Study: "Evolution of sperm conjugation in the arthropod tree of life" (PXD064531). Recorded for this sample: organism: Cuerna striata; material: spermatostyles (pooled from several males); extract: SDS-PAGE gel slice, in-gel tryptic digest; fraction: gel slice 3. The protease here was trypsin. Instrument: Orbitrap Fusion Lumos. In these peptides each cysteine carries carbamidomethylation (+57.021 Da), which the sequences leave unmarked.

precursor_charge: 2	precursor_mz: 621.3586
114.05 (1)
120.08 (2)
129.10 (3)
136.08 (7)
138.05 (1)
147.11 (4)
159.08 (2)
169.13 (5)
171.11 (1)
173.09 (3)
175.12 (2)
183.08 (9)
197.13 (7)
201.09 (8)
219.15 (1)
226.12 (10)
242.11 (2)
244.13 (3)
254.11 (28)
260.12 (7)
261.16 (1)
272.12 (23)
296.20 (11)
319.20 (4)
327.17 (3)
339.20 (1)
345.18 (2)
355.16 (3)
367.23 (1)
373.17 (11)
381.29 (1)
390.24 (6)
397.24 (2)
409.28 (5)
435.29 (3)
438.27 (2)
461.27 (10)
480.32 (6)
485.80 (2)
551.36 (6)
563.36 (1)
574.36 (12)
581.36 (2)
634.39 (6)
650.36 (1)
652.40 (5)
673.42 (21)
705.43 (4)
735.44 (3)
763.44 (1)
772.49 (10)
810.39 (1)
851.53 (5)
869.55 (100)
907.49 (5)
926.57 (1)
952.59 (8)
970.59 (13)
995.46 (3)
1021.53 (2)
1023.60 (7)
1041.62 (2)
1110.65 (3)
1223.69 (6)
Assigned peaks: 147.11 = y1, 319.20 = y3, 390.24 = y4, 461.27 = y5, 574.36 = y6, 673.42 = y7, 772.49 = y8, 869.55 = y9, 970.59 = y10, 485.80 = y10^2, 1041.62 = y11, 114.05 = b1, 201.09 = b2, 272.12 = b3, 373.17 = b4, 129.10 = y1-H2O, 851.53 = y9-H2O, 952.59 = y10-H2O, 1110.65 = y12-H2O, 183.08 = b2-H2O, 254.11 = b3-H2O, 355.16 = b4-H2O, 763.44 = b8-H2O, 173.09 = a2, 244.13 = a3, 345.18 = a4, 159.08 = internal-SA, 169.13 = internal-PV-CO, 197.13 = internal-PV, 242.11 = internal-SAT-H2O, 260.12 = internal-SAT, 296.20 = internal-PVV, 397.24 = internal-TPVV, 409.28 = internal-PVVI, 480.32 = internal-PVVIA, 551.36 = internal-PVVIAA
Candidates, best first:
- [Acetyl]-ASATPVVIAATAK 0.99
Formula: C55H96N14O18
Theoretical neutral mass: 1240.7027 Da
Precursor mass error: -0.0 ppm
Share of listed intensity explained: 80%
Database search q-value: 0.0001
Protein: palmitoyl-protein hydrolase (g.26351, A0A1B6GVW1)